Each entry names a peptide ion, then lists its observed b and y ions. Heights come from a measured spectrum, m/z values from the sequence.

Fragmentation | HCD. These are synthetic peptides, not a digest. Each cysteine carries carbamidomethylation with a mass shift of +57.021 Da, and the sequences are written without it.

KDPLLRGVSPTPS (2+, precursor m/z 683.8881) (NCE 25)
203.103 / 100 [y2]
244.129 / 34 [b2]
304.150 / 3 [y3]
341.182 / 1 [b3]
401.203 / 10 [y4]
454.266 / 2 [b4]
483.790 / 2 [b9++]
488.235 / 12 [y5]
532.317 / 3 [b10++]
562.327 / 19 [y11++]
567.350 / 2 [b5]
582.840 / 40 [b11++]
619.841 / 2 [y12++]
631.367 / 6 [b12++]
644.325 / 1 [y7]
723.451 / 6 [b6]
800.426 / 3 [y8]
879.541 / 12 [b8]
913.510 / 4 [y9]
966.573 / 11 [b9]
1026.594 / 2 [y10]
1123.647 / 56 [y11]
1164.674 / 34 [b11]
1238.674 / 13 [y12]

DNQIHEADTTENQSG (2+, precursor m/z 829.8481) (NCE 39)
163.071 / 16 [y2]
230.077 / 40 [b2]
291.130 / 5 [y3]
358.136 / 100 [b3]
471.220 / 31 [b4]
608.279 / 54 [b5]
737.321 / 68 [b6]
808.358 / 37 [b7]
923.385 / 37 [b8]
1024.433 / 7 [b9]
1254.523 / 9 [b11]

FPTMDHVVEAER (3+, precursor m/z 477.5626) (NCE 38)
175.119 / 30 [y1]
245.128 / 4 [b2]
304.162 / 2 [y2]
346.176 / 1 [b3]
365.155 / 2 [b6++]
375.199 / 27 [y3]
420.222 / 17 [y7++]
477.736 / 8 [y8++]
504.241 / 35 [y4]
543.256 / 5 [y9++]
592.244 / 3 [b5]
593.780 / 14 [y10++]
603.310 / 100 [y5]
642.306 / 1 [y11++]
702.378 / 45 [y6]
729.302 / 3 [b6]
839.437 / 22 [y7]
954.464 / 17 [y8]
1085.504 / 6 [y9]
1186.552 / 3 [y10]

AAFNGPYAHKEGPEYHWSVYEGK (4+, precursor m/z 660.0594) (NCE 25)
143.081 / 21 [b2]
147.113 / 4 [y1]
204.134 / 12 [y2]
290.150 / 8 [b3]
404.193 / 6 [b4]
584.775 / 4 [y9++]
622.296 / 5 [b12++]
682.341 / 6 [y6]
726.333 / 18 [y12++]
726.341 / 18 [y18+++]
745.348 / 92 [y19+++]
783.363 / 74 [y20+++]
812.034 / 6 [b21+++]
832.385 / 100 [y21+++]
856.064 / 5 [y22+++]
868.420 / 8 [y7]
885.405 / 6 [b16++]
923.431 / 4 [y15++]

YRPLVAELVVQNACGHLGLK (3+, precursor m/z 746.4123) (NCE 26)
147.113 / 24 [y1]
159.113 / 6 [y3++]
317.218 / 29 [y3]
320.172 / 7 [b2]
415.232 / 33 [b7++]
430.302 / 8 [y4]
471.774 / 85 [b8++]
485.250 / 6 [y9++]
521.308 / 84 [b9++]
549.280 / 26 [y10++]
570.842 / 26 [b10++]
598.814 / 54 [y11++]
624.383 / 16 [y6]
629.377 / 7 [b5]
648.348 / 21 [y12++]
727.412 / 21 [b13++]
784.413 / 55 [y7]
804.930 / 16 [y15++]
829.457 / 72 [b7]
835.938 / 4 [b15++]
855.451 / 48 [y8]
904.467 / 27 [b16++]
942.541 / 100 [b8]
959.533 / 12 [y18++]
961.009 / 21 [b17++]
969.493 / 82 [y9]
989.520 / 15 [b18++]
1041.609 / 91 [b9]
1046.062 / 26 [b19++]
1097.552 / 60 [y10]
1140.678 / 38 [b10]
1196.620 / 53 [y11]
1268.736 / 14 [b11]
1295.689 / 6 [y12]

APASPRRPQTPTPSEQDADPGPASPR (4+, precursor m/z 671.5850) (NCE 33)
169.097 / 3 [b2]
175.119 / 2 [y1]
240.134 / 1 [b3]
264.150 / 21 [y5++]
272.172 / 7 [y2]
292.661 / 3 [y6++]
341.188 / 58 [y7++]
359.204 / 5 [y3]
398.701 / 4 [y8++]
420.898 / 1 [b12+++]
430.241 / 5 [y4]
525.274 / 2 [b15+++]
527.294 / 25 [y5]
531.794 / 1 [b10++]
584.315 / 32 [y6]
606.303 / 3 [b17+++]
630.844 / 38 [b12++]
679.370 / 1 [b13++]
681.368 / 100 [y7]
722.886 / 27 [b14++]
787.408 / 48 [b15++]
796.395 / 12 [y8]
851.437 / 16 [b16++]
867.432 / 4 [y9]
908.950 / 32 [b17++]
944.469 / 9 [b18++]
982.459 / 4 [y10]
1001.982 / 54 [b19++]
1079.020 / 2 [b21++]

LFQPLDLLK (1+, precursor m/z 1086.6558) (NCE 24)
373.281 / 10 [y3]
389.218 / 11 [b3]
488.308 / 11 [y4]
698.445 / 100 [y6]
714.382 / 22 [b6]
826.503 / 12 [y7]
827.466 / 56 [b7]
940.550 / 76 [b8]

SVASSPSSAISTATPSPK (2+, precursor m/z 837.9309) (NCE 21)
187.108 / 13 [b2]
244.166 / 10 [y2]
258.145 / 20 [b3]
345.177 / 10 [b4]
428.250 / 24 [y4]
432.209 / 25 [b5]
529.298 / 12 [y5]
622.330 / 34 [y13++]
665.846 / 10 [y14++]
709.362 / 13 [y15++]
744.881 / 19 [y16++]
774.363 / 19 [b9]
788.415 / 25 [y8]
901.499 / 20 [y9]
972.536 / 10 [y10]
1059.568 / 15 [y11]
1146.600 / 11 [y12]
1243.653 / 100 [y13]
1247.611 / 10 [b14]
1330.685 / 16 [y14]

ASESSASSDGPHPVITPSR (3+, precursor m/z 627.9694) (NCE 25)
159.076 / 14 [b2]
288.119 / 7 [b3]
359.204 / 2 [y3]
375.151 / 7 [b4]
385.232 / 1 [y7++]
453.761 / 1 [y8++]
460.251 / 3 [y4]
462.183 / 3 [b5]
502.288 / 1 [y9++]
530.799 / 20 [y10++]
533.220 / 2 [b6]
573.336 / 2 [y5]
588.312 / 10 [y11++]
620.252 / 1 [b7]
631.828 / 25 [y12++]
672.404 / 1 [y6]
675.344 / 77 [y13++]
710.863 / 67 [y14++]
754.379 / 72 [y15++]
769.457 / 9 [y7]
797.895 / 100 [y16++]
822.311 / 2 [b9]
862.416 / 30 [y17++]
905.932 / 4 [y18++]
1060.590 / 1 [y10]